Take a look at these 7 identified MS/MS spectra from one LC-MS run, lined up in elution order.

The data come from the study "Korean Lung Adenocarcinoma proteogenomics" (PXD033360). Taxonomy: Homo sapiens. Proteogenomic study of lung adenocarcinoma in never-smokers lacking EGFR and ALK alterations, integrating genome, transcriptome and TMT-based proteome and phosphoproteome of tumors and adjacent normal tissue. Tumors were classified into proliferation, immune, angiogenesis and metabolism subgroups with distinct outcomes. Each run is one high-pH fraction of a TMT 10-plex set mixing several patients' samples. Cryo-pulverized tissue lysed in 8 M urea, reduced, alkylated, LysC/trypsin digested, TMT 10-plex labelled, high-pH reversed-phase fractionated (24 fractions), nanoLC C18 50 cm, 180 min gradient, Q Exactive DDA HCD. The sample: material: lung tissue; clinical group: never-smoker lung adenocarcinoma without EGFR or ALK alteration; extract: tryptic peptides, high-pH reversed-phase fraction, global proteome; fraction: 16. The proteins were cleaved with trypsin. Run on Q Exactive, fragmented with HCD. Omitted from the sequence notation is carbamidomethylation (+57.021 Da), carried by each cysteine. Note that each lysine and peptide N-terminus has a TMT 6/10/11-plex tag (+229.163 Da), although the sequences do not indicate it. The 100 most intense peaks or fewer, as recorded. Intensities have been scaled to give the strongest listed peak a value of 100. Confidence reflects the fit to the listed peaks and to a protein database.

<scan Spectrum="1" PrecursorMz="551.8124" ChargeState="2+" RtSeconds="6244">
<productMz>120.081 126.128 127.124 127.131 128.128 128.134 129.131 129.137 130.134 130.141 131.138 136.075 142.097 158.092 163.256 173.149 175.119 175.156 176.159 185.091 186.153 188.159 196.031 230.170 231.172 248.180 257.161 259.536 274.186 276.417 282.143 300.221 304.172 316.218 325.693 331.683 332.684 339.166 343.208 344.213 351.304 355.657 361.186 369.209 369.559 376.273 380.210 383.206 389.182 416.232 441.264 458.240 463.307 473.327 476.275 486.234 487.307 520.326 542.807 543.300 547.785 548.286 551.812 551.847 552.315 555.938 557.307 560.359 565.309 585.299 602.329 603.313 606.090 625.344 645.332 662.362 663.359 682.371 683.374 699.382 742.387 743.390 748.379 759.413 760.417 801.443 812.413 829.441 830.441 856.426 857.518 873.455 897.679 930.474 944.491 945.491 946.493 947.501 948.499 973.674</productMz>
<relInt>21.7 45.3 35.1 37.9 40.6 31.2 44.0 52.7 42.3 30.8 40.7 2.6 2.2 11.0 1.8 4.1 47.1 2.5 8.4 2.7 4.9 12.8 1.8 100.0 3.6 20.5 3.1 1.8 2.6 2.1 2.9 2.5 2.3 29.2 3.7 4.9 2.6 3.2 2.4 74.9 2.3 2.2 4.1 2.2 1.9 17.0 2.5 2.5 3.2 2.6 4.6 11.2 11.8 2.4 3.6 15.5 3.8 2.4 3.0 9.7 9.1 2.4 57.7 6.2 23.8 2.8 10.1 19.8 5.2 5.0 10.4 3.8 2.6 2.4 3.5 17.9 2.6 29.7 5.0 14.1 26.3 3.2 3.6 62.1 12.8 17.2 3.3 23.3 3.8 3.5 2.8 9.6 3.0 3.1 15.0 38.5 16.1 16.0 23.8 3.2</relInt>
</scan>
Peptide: NPPSGFVR
Estimated confidence: near certain, 99%
Peak labels: 120.081 immonium F, 126.128 reporter ion, 127.124 reporter ion, 127.131 reporter ion, 128.128 reporter ion, 128.134 reporter ion, 129.131 reporter ion, 129.137 reporter ion, 130.134 reporter ion, 130.141 reporter ion, 131.138 reporter ion, 158.092 y1-NH3, 175.119 y1, 185.091 internal PS, 230.170 cleaved tag, 231.172 cleaved tag iso1, 257.161 y2-NH3, 274.186 y2, 282.143 internal PPS, 316.218 a1, 331.683 y6++, 339.166 internal PPSG, 344.213 b1, 380.210 y7++, 389.182 internal PSGF, 441.264 b2, 486.234 internal PPSGF, 542.807 precursor-H2O++, 543.300 precursor-NH3++, 551.812 precursor++, 552.315 precursor++ iso1, 565.309 y5, 585.299 internal PPSGFV, 625.344 b4, 645.332 y6-NH3, 662.362 y6, 682.371 b5, 683.374 b5 iso1, 742.387 y7-NH3, 743.390 y7-NH3 iso1, 759.413 y7, 760.417 y7 iso1, 801.443 a6, 812.413 b6-NH3, 829.441 b6, 830.441 b6 iso1

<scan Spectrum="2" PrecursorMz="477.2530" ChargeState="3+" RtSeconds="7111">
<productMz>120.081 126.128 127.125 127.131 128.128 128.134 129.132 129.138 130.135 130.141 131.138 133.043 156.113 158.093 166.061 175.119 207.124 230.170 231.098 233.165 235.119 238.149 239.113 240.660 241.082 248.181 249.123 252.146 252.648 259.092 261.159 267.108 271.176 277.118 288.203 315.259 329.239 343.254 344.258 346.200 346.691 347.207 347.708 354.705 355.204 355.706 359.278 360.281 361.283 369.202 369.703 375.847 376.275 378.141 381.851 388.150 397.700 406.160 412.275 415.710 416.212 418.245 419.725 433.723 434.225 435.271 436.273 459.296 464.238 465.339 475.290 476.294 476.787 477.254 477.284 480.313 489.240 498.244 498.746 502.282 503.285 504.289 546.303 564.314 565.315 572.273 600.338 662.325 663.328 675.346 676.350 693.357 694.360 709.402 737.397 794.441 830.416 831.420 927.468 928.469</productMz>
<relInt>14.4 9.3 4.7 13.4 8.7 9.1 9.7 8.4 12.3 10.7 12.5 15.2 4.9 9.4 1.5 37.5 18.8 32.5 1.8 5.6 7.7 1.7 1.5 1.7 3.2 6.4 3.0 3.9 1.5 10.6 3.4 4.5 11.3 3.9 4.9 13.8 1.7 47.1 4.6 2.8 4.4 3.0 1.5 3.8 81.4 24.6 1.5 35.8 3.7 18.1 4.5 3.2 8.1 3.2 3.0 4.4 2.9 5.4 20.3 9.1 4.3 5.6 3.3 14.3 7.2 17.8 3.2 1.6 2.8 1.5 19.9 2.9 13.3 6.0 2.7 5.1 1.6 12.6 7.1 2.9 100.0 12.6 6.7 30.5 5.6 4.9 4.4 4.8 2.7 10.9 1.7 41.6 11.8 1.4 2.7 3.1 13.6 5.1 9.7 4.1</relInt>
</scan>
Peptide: LCPHEEFLR
Estimated confidence: near certain, 99%
Peak labels: 120.081 immonium F, 126.128 reporter ion, 127.125 reporter ion, 127.131 reporter ion, 128.128 reporter ion, 128.134 reporter ion, 129.132 reporter ion, 129.138 reporter ion, 130.135 reporter ion, 130.141 reporter ion, 131.138 reporter ion, 133.043 immonium C(cam), 158.093 y1-NH3, 175.119 y1, 207.124 internal PH-CO, 230.170 cleaved tag, 231.098 internal EE-CO, 233.165 internal FL-CO, 235.119 internal PH, 239.113 internal HE-CO, 241.082 internal EE-H2O, 249.123 internal EF-CO, 259.092 internal EE, 261.159 internal FL, 267.108 internal HE, 271.176 y2-NH3, 277.118 internal EF, 288.203 y2, 315.259 a1, 343.254 b1, 344.258 b1 iso1, 369.202 b4++, 369.703 b4++ iso1, 388.150 internal EEF-H2O, 406.160 internal EEF, 415.710 y6++, 416.212 y6++ iso1, 418.245 y3-NH3, 433.723 b5++, 434.225 b5++ iso1, 435.271 y3, 436.273 y3 iso1, 464.238 y7++, 475.290 a2, 476.294 a2 iso1, 477.254 precursor+++, 489.240 b6-H2O++, 498.244 b6++, 498.746 b6++ iso1, 503.285 b2, 504.289 b2 iso1, 546.303 y4-H2O, 564.314 y4, 565.315 y4 iso1, 600.338 b3, 675.346 y5-H2O, 676.350 y5-H2O iso1, 693.357 y5, 694.360 y5 iso1, 709.402 a4, 737.397 b4, 830.416 y6, 831.420 y6 iso1, 927.468 y7, 928.469 y7 iso1

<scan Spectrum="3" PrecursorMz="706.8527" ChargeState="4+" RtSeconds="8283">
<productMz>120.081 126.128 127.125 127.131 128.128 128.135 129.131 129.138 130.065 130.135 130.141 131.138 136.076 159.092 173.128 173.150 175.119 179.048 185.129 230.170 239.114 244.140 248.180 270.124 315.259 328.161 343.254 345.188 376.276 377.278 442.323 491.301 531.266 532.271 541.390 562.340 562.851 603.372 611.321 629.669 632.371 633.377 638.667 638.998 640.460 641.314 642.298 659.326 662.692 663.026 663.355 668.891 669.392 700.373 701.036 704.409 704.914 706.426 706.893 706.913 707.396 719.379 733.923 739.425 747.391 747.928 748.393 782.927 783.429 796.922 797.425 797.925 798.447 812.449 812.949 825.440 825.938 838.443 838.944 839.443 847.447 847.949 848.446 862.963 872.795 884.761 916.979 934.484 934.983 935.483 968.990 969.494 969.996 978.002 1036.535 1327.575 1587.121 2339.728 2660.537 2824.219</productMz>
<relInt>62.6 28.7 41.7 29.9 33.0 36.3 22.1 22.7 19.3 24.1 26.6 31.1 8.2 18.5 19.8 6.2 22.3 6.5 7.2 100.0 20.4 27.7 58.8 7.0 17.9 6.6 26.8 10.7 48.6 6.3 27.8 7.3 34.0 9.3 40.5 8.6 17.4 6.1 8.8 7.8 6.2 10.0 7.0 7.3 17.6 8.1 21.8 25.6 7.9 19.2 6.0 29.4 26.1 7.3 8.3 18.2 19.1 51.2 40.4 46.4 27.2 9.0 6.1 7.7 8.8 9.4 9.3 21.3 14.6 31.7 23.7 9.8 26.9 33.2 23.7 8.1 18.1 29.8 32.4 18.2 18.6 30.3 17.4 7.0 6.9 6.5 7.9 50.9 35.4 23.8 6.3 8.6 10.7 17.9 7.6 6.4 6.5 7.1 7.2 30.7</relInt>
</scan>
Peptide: IVVVAEQRPDASEEDSFQWM(ox)SR
Estimated confidence: near certain, 99%
Peak labels: 120.081 immonium F, 126.128 reporter ion, 127.125 reporter ion, 127.131 reporter ion, 128.128 reporter ion, 128.135 reporter ion, 129.131 reporter ion, 129.138 reporter ion, 130.135 reporter ion, 130.141 reporter ion, 131.138 reporter ion, 159.092 immonium W, 175.119 y1, 230.170 cleaved tag, 244.140 y2-H2O, 315.259 a1, 343.254 b1, 345.188 y3-CH4SO, 442.323 b2, 531.266 y4-CH4SO, 532.271 y4-CH4SO iso1, 541.390 b3, 562.851 b8++, 640.460 b4, 659.326 y5-CH4SO, 668.891 b10++, 669.392 b10++ iso1, 704.409 b11++, 704.914 b11++ iso1, 747.928 b12++, 812.449 b13++, 812.949 b13++ iso1, 934.484 b15++, 934.983 b15++ iso1, 935.483 b15++ iso2, 968.990 b16-H2O++, 969.494 b16-NH3++, 969.996 b16-NH3++ iso1, 978.002 b16++

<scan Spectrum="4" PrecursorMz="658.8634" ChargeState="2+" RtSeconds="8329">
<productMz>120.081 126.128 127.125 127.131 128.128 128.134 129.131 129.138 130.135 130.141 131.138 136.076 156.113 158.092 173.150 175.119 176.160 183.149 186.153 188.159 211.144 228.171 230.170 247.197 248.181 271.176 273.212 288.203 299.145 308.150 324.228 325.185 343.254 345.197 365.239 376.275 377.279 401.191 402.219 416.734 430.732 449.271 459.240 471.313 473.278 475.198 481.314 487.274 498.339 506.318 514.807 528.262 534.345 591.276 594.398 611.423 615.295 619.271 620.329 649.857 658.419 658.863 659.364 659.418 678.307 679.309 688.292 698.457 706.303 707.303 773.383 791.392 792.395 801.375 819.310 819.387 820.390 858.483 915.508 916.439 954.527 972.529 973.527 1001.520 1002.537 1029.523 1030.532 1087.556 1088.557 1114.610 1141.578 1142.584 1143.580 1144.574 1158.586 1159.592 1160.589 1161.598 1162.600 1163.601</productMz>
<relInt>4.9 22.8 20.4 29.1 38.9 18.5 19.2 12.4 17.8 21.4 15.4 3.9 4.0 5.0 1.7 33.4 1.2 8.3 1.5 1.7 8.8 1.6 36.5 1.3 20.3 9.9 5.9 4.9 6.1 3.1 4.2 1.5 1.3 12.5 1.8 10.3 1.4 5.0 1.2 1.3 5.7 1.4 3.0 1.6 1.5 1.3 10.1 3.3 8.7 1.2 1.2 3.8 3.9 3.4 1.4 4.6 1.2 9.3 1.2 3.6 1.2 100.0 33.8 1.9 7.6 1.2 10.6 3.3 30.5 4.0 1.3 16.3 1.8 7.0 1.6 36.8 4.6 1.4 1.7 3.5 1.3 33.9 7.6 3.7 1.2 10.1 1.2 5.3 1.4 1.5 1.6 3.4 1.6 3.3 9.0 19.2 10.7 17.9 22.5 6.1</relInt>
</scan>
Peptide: DGGCSLPILR
Estimated confidence: near certain, 99%
Peak labels: 126.128 reporter ion, 127.125 reporter ion, 127.131 reporter ion, 128.128 reporter ion, 128.134 reporter ion, 129.131 reporter ion, 129.138 reporter ion, 130.135 reporter ion, 130.141 reporter ion, 131.138 reporter ion, 158.092 y1-NH3, 175.119 y1, 183.149 internal LP-CO, 211.144 internal LP, 230.170 cleaved tag, 271.176 y2-NH3, 288.203 y2, 324.228 internal LPI, 345.197 b1, 402.219 b2, 459.240 b3, 481.314 y4-NH3, 498.339 y4, 591.276 a4, 594.398 y5-NH3, 611.423 y5, 619.271 b4, 649.857 precursor-H2O++, 658.863 precursor++, 659.364 precursor++ iso1, 678.307 a5, 679.309 a5 iso1, 688.292 b5-H2O, 698.457 y6, 706.303 b5, 707.303 b5 iso1, 791.392 a6, 792.395 a6 iso1, 801.375 b6-H2O, 819.387 b6, 820.390 b6 iso1, 858.483 y7, 915.508 y8, 916.439 b7, 954.527 y9-H2O, 972.529 y9, 973.527 y9 iso1, 1029.523 b8, 1030.532 b8 iso1

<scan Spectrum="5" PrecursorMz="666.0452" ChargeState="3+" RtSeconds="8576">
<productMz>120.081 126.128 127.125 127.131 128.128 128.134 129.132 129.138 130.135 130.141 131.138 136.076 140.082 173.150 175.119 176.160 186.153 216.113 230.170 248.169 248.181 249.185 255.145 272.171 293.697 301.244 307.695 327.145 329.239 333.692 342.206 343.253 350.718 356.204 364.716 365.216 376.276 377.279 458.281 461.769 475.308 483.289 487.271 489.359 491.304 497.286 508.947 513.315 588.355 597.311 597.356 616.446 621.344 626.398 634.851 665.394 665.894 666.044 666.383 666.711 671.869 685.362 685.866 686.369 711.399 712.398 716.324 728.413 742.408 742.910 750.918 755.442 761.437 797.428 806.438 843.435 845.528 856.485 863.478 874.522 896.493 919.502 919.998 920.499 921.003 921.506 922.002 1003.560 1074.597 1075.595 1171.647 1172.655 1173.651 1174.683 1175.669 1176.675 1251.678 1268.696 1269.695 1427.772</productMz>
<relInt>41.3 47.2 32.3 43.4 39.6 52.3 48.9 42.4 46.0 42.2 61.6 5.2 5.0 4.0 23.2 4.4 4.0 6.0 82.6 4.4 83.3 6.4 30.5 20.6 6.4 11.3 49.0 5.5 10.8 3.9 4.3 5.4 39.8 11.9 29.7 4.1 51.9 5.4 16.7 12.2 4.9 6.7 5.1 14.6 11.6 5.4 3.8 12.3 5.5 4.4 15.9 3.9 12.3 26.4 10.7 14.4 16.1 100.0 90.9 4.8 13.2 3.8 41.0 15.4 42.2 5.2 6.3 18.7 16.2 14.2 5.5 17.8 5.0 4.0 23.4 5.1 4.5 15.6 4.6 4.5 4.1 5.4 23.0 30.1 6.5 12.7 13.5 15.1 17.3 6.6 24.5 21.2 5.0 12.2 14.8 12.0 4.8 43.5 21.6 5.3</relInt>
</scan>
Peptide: VERNPPAFTELQLPR
Estimated confidence: near certain, 99%
Peak labels: 120.081 immonium F, 126.128 reporter ion, 127.125 reporter ion, 127.131 reporter ion, 128.128 reporter ion, 128.134 reporter ion, 129.132 reporter ion, 129.138 reporter ion, 130.135 reporter ion, 130.141 reporter ion, 131.138 reporter ion, 175.119 y1, 230.170 cleaved tag, 255.145 y2-NH3, 272.171 y2, 301.244 a1, 307.695 b3++, 329.239 b1, 356.204 b4-NH3++, 364.716 b4++, 365.216 b4++ iso1, 458.281 b2, 461.769 b6++, 497.286 b7++, 513.315 y4, 597.356 b3-NH3, 621.344 b9++, 626.398 y5, 634.851 y11++, 666.044 precursor+++, 666.383 precursor+++ iso1, 685.866 b10++, 686.369 b10++ iso1, 711.399 b4-NH3, 712.398 b4-NH3 iso1, 742.408 b11++, 742.910 b11++ iso1, 755.442 y6, 797.428 b12-H2O++, 806.438 b12++, 856.485 y7, 1003.560 y8, 1074.597 y9, 1075.595 y9 iso1, 1171.647 y10, 1172.655 y10 iso1, 1173.651 y10 iso2, 1251.678 y11-NH3, 1268.696 y11, 1269.695 y11 iso1

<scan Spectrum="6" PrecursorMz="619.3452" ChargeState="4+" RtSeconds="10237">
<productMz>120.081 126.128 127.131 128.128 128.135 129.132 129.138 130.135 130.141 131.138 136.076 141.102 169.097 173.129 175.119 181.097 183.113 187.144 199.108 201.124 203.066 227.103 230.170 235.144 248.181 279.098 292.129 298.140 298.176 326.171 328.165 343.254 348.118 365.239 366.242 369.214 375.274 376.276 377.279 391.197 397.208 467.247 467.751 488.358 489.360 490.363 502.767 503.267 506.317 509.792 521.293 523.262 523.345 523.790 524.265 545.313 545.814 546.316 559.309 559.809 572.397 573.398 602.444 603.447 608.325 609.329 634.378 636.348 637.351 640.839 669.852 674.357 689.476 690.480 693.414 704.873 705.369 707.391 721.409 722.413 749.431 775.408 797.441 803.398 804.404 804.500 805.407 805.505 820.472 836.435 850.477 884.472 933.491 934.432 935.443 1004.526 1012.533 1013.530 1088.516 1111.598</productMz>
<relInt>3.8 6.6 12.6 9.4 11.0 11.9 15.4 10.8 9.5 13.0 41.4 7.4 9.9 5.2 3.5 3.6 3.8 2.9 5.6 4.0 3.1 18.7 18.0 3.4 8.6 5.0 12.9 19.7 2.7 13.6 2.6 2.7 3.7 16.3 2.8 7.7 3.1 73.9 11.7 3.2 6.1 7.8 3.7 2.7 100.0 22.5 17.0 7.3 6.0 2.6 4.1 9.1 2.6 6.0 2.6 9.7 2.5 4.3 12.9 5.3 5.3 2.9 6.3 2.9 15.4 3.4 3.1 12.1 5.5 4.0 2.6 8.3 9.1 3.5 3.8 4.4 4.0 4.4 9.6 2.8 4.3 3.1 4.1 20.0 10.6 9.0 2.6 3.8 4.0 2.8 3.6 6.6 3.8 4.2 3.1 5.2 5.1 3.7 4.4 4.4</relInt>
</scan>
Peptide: APEVSQYIYQVYDSILK
Estimated confidence: near certain, 99%
Peak labels: 126.128 reporter ion, 127.131 reporter ion, 128.128 reporter ion, 128.135 reporter ion, 129.132 reporter ion, 129.138 reporter ion, 130.135 reporter ion, 130.141 reporter ion, 131.138 reporter ion, 136.076 immonium Y, 230.170 cleaved tag, 326.171 internal PEV, 376.276 y1, 377.279 y1 iso1, 391.197 internal YQV, 489.360 y2, 490.363 y2 iso1, 602.444 y3, 603.447 y3 iso1, 689.476 y4, 690.480 y4 iso1, 804.500 y5, 805.505 y5 iso1, 1004.526 b7

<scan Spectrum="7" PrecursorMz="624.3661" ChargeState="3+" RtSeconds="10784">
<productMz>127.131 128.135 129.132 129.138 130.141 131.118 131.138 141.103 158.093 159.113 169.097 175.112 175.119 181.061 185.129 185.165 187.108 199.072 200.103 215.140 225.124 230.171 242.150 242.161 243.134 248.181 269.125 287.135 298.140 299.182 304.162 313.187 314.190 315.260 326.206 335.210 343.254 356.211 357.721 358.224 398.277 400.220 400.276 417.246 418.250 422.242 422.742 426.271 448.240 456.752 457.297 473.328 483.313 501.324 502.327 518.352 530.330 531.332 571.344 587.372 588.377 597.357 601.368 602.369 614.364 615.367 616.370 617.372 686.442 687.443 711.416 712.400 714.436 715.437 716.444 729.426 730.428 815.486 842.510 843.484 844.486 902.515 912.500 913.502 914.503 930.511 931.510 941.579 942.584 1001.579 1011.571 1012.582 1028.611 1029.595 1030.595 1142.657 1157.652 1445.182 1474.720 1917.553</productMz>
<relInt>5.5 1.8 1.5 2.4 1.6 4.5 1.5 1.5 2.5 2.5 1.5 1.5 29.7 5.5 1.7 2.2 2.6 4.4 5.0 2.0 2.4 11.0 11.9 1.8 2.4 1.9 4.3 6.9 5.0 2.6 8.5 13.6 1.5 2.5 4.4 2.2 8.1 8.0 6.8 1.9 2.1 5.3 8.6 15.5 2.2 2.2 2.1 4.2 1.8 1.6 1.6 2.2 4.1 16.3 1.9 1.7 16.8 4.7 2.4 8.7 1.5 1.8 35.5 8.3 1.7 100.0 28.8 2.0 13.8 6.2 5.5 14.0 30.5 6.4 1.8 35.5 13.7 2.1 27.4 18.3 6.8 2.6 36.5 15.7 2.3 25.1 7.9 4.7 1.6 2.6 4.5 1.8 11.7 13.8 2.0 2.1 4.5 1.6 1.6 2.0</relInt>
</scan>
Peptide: LGTNVESVLQAIIER
Estimated confidence: near certain, 99%
Peak labels: 127.131 reporter ion, 128.135 reporter ion, 129.132 reporter ion, 129.138 reporter ion, 130.141 reporter ion, 131.138 reporter ion, 158.093 y1-NH3, 159.113 internal SV-CO, 169.097 internal SV-H2O, 175.119 y1, 185.129 internal AI, 187.108 internal SV, 200.103 internal QA, 215.140 internal IE-CO, 225.124 internal IE-H2O, 230.171 cleaved tag, 242.150 internal LQ, 243.134 internal IE, 287.135 y2-NH3, 304.162 y2, 313.187 internal LQA, 314.190 internal LQA iso1, 315.260 a1, 343.254 b1, 356.211 y6-H2O++, 400.220 y3-NH3, 400.276 b2, 417.246 y3, 418.250 y3 iso1, 426.271 internal LQAI, 473.328 a3, 483.313 b3-H2O, 501.324 b3, 502.327 b3 iso1, 530.330 y4, 531.332 y4 iso1, 587.372 a4, 588.377 a4 iso1, 597.357 b4-H2O, 601.368 y5, 602.369 y5 iso1, 615.367 b4, 616.370 b4 iso1, 617.372 b4 iso2, 686.442 a5, 687.443 a5 iso1, 711.416 y6-H2O, 712.400 y6-NH3, 714.436 b5, 715.437 b5 iso1, 716.444 b5 iso2, 729.426 y6, 730.428 y6 iso1, 815.486 a6, 842.510 y7, 843.484 b6, 844.486 b6 iso1, 902.515 a7, 912.500 b7-H2O, 913.502 b7-H2O iso1, 914.503 b7-H2O iso2, 930.511 b7, 931.510 b7 iso1, 941.579 y8, 942.584 y8 iso1, 1011.571 b8-H2O, 1012.582 b8-H2O iso1, 1028.611 y9, 1142.657 b9, 1157.652 y10